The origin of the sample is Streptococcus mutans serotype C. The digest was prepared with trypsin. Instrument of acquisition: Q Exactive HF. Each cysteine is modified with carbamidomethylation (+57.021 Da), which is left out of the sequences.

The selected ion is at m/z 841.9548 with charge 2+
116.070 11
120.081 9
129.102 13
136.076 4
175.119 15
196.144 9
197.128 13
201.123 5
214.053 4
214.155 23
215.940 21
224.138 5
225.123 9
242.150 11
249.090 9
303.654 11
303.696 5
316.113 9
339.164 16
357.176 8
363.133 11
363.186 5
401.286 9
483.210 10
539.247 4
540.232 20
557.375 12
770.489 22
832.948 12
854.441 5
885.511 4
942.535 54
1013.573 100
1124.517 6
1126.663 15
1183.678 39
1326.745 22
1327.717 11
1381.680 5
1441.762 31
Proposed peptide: QLDE(me)GIAGDNVGVLLR
Assignment confidence: 90%
Next best: -
Modified residues: methylation on E4; Chemical formula: C72H123N21O25; Mass error: -2.9 ppm; Intensity explained: 74%; From protein: Elongation factor Tu (tuf, P72483); Organism: Streptococcus mutans
Annotation: 175.119 = y1, 214.155 = a2, 224.138 = b2-H2O, 225.123 = b2-NH3, 242.150 = b2, 316.113 = int. DE(me)G, 339.164 = b3-H2O, 357.176 = b3, 401.286 = y3, 483.210 = b4-NH3, 539.247 = b5-H2O, 540.232 = b5-NH3, 557.375 = y5, 770.489 = y7, 832.948 = prec-H2O²⁺, 885.511 = y8, 942.535 = y9, 1013.573 = y10, 1126.663 = y11, 1183.678 = y12, 1326.745 = y13, 1441.762 = y14